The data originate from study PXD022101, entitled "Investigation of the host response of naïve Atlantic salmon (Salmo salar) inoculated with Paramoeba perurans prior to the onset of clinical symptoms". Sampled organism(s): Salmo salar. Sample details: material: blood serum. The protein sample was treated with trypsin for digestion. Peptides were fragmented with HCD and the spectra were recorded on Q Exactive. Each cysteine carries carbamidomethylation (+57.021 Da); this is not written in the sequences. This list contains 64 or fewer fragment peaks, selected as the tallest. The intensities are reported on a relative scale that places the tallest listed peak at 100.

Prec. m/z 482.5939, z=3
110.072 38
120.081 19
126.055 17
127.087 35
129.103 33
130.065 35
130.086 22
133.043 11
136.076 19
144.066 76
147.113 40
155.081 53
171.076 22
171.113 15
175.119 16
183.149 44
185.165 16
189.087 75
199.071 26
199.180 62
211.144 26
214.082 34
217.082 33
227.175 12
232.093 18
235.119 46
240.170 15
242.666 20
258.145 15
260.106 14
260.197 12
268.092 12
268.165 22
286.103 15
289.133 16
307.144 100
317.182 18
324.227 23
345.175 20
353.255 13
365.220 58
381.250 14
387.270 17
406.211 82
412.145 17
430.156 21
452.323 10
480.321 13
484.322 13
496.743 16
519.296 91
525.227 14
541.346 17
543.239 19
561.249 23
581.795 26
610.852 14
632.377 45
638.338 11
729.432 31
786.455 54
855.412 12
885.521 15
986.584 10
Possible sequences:
1. DTSSGLVGPLLVCK (confidence 99%)
Chemical formula: C62H108N16O21S
Explained intensity: 68%
Organism: Salmo salar
Residues whose order the peaks leave open: D1-T2, S3-L6
Ions assigned:
127.087: int(GP-28)
129.103: y1-18
130.086: y1-17
133.043: imm C(cam)
147.113: y1
155.081: int(GP)
171.113: int(GL)
183.149: int(PL-28)
189.087: a2
199.071: b2-18
199.180: int(LL-28)
211.144: int(PL)
214.082: int(SSG-18)
217.082: b2
227.175: int(LL)
232.093: int(SSG)
258.145: int(SGL)
260.106: int(VC)
268.165: int(GPL)
286.103: b3-18
289.133: y2-18
307.144: y2
324.227: int(PLL)
345.175: int(SSGL)
365.220: y6^2
381.250: int(GPLL)
406.211: y3
430.156: b5-18
519.296: y4
543.239: b6-18
561.249: b6
632.377: y5
729.432: y6
786.455: y7
885.521: y8